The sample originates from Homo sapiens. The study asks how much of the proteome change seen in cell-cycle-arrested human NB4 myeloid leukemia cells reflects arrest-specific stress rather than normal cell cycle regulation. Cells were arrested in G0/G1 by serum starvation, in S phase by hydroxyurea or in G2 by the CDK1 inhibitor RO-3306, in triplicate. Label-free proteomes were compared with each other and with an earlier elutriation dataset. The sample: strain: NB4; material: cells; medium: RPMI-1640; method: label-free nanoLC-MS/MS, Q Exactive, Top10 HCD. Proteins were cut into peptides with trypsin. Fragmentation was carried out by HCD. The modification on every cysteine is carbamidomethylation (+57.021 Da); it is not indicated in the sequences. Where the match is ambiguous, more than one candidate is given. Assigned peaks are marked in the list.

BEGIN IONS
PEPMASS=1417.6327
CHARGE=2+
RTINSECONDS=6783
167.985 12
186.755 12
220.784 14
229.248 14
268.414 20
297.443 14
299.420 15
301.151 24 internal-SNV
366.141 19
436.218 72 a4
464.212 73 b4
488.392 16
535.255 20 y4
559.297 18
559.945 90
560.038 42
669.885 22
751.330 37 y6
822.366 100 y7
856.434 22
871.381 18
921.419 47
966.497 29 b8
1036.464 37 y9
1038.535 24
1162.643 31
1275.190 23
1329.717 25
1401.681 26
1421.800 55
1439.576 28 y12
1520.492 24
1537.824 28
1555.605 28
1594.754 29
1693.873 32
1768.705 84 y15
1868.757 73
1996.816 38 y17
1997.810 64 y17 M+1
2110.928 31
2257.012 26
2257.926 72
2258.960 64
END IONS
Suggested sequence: YSNVIFLEVDVDDCQDVASECEVK isolated at M+1, probability 0.90
Modified residues: only the fixed ones | Chemical formula: C120H185N29O46S2 | Monoisotopic mass: 2832.2470 Da | Backbone bonds with an ion: 9 of 23 | Protein: Thioredoxin (TXN, P10599) | Location: 49-72 | Measured neutral mass: 2833.251 Da (M+1 peak) | Stretches of unproven order: Y1-V4, I5-L7, D10-D12, D13-Q15, D16-V17, S19-E20, C21-K24